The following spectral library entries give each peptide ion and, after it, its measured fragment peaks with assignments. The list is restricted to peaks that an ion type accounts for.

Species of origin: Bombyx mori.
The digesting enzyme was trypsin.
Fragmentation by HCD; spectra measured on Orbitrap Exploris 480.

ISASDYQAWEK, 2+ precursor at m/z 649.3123
(136.077,999) [imm. Y]
(147.114,408) [y1]
(173.130,401) [a2]
(201.125,363) [b2]
(1184.530,348) [y10]
(183.114,304) [b2-H2O]
(1097.497,264) [y9]
(462.237,237) [y3]
(159.093,230) [imm. W]
(1026.462,229) [y8]
(533.274,229) [y4]
(824.403,210) [y6]
(939.430,150) [y7]
(254.152,133) [b3-H2O]
(276.159,124) [y2]
Probability correct: 0.99

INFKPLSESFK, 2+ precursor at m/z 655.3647
(807.431,999) [y7]
(228.136,488) [b2]
(147.114,281) [y1]
(276.173,203) [y2-H2O]
(935.527,157) [y8]
(1082.597,124) [y9]
(597.293,110) [y5]
(381.216,92) [y3]
(710.375,85) [y6]
(598.823,85) [y10++]
(789.421,83) [y7-H2O]
(211.108,82) [b2-NH3]
Probability correct: 0.99

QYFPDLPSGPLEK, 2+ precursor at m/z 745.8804
(727.404,999) [y7]
(1052.570,697) [y10]
(264.136,657) [a2]
(213.089,485) [internal-PD]
(292.131,394) [b2]
(274.119,325) [b2-H2O]
(840.490,287) [y8]
(439.200,279) [b3]
(326.173,217) [internal-PDL]
(543.319,211) [y5]
(1199.640,204) [y11]
(201.124,179) [internal-DL-CO]
(486.299,155) [y4]
(421.189,149) [b3-H2O]
(955.517,135) [y9]
(581.299,132) [internal-PSGPLE]
(183.151,120) [internal-LP-CO]
(630.348,115) [y6]
(360.158,107) [internal-FPD]
(422.175,104) [b3-NH3]
(185.094,101) [internal-PS]
(709.393,90) [y7-H2O]
(211.145,69) [internal-LP]
(258.146,68) [y2-H2O]
(229.119,67) [internal-DL]
(276.158,65) [y2]
(737.377,63) [parent-NH3++]
Probability correct: 0.90

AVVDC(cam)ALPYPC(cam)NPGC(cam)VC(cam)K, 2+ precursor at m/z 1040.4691
(1351.569,999) [y11]
(1091.451,779) [y9]
(720.321,532) [y6]
(347.104,181) [internal-DC(cam)A]
(616.281,156) [b6]
(171.114,118) [b2]
(1464.652,111) [y12]
(834.365,109) [y7]
(446.173,92) [internal-VDC(cam)A]
(1254.517,90) [y10]
(460.189,89) [internal-DC(cam)AL]
(307.146,86) [y2]
(345.162,83) [internal-C(cam)AL]
(372.136,65) [internal-PC(cam)N]
(232.077,64) [internal-C(cam)A]
(545.243,58) [b5]
(385.211,56) [b4]
(729.367,55) [b7]
(546.231,55) [y9++]
(375.138,53) [internal-VDC(cam)]
(1334.547,51) [y11-NH3]
(276.067,49) [internal-DC(cam)]
(1074.426,46) [y9-NH3]
(588.284,40) [a6]
(632.254,38) [internal-PYPC(cam)N]
(233.130,36) [internal-PY-CO]
(270.183,35) [b3]
(686.240,34) [internal-PC(cam)NPGC(cam)]
(994.400,34) [y8]
(566.247,33) [y4]
(406.214,32) [y3]
(1535.686,32) [y13]
(414.183,27) [internal-PGC(cam)V]
(261.125,26) [internal-PY]
(817.338,25) [y7-NH3]
(314.174,24) [internal-VVD]
(574.213,22) [internal-PGC(cam)VC(cam)]
Probability correct: 0.99